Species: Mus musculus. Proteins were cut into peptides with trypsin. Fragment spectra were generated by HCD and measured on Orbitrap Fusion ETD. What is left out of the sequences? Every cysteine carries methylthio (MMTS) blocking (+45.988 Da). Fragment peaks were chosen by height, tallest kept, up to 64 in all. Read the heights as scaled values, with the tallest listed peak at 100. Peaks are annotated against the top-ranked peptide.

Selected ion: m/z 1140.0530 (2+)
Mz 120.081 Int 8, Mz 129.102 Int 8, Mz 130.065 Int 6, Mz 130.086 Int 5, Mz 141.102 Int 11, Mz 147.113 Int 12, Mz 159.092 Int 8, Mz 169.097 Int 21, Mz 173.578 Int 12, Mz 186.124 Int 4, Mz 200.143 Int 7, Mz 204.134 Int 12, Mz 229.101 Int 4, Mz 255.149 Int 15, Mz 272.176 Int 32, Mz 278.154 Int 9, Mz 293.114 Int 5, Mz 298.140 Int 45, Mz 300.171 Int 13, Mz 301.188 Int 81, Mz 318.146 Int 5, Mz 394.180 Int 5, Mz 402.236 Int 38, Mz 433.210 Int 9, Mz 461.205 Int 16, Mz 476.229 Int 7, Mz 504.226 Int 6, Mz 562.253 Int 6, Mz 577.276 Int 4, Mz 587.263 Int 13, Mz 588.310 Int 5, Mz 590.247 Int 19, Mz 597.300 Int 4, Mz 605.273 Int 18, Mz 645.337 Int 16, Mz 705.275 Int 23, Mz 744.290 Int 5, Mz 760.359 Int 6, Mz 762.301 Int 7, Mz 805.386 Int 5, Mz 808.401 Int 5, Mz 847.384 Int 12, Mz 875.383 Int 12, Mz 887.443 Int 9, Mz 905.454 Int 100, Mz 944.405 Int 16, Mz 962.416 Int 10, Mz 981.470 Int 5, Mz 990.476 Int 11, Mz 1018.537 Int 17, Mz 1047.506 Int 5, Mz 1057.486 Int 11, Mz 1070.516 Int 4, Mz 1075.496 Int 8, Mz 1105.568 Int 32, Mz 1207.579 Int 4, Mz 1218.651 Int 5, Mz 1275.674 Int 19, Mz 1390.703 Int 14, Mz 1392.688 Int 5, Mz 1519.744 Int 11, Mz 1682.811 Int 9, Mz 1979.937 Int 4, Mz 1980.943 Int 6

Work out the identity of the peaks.
905.45  y8
301.19  y3
298.14  int. PAE
402.24  y4
272.18  a2
1105.57  y10
705.28  int. PAEYED
169.10  int. PA
590.25  int. PAEYE
1275.67  y12
605.27  int. PYGWT
1018.54  y9
645.34  y6
461.21  int. PAEY
1390.70  y13
300.17  b2
204.13  y2
147.11  y1
1519.74  y14
990.48  y18^2
141.10  int. PA-CO
1682.81  y15
887.44  y8-H2O
129.10  y1-H2O
159.09  imm W
504.23  int. PYGW
1980.94  y18 M+1
760.36  b6
130.09  y1-NH3
318.15  int. PYG
1218.65  y11
981.47  y18-H2O^2
808.40  y7
293.11  int. EY
588.31  y5
597.30  b5
186.12  y2-H2O
1979.94  y18

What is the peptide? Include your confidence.
WLPAEYEDGLSLPYGWTPGK - 0.99

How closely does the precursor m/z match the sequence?
The error is -1.4 ppm relative to the theoretical m/z of 1140.0546.

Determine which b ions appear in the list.
b2, b5 and b6.

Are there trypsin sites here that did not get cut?
No site was missed.